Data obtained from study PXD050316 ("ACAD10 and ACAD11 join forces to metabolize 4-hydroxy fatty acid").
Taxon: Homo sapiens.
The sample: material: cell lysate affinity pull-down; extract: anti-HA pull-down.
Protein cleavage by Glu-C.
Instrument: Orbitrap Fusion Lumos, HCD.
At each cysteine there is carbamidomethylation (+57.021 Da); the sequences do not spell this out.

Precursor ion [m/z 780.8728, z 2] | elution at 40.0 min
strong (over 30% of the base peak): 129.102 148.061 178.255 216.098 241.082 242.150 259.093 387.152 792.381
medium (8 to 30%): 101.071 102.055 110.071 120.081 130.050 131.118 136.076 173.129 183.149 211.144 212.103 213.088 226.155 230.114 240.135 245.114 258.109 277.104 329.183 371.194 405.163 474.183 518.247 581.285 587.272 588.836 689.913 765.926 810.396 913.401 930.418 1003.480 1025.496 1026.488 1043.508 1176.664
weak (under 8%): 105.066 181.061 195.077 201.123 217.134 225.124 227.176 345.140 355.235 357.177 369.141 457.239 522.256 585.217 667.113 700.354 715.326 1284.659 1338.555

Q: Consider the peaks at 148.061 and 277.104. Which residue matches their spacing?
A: The spacing comes out at 129.043. That corresponds to glutamate (E), residue mass 129.043.

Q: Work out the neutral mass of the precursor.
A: 1559.731 Da, calculated as (m/z − 1.00728) × 2.

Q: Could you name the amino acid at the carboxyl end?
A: Glutamate, i.e. E.

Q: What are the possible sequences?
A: SQLQDTQELLQEE
Match probability: 99%
Also possible: -

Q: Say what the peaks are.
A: 259.093 y(2)-H2O, 148.061 y(1), 216.098 b(2), 387.152 y(3)-H2O, 930.418 b(8), 277.104 y(2), 329.183 b(3), 405.163 y(3), 371.194 int(QEL), 101.071 immonium Q, 102.055 immonium E, 130.050 y(1)-H2O, 1043.508 b(9), 1025.496 b(9)-H2O, 518.247 y(4), 474.183 int(DTQE), 355.235 int(LLQ), 357.177 int(LQD), 345.140 int(QDT), 457.239 b(4)

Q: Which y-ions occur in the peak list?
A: y1, y2, y3 and y4.

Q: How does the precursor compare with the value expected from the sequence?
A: Calc. m/z 780.8730, error -0.3 ppm.

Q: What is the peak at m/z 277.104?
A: m/z 277.104: y(2), the last 2 residues (EE), charge 1+.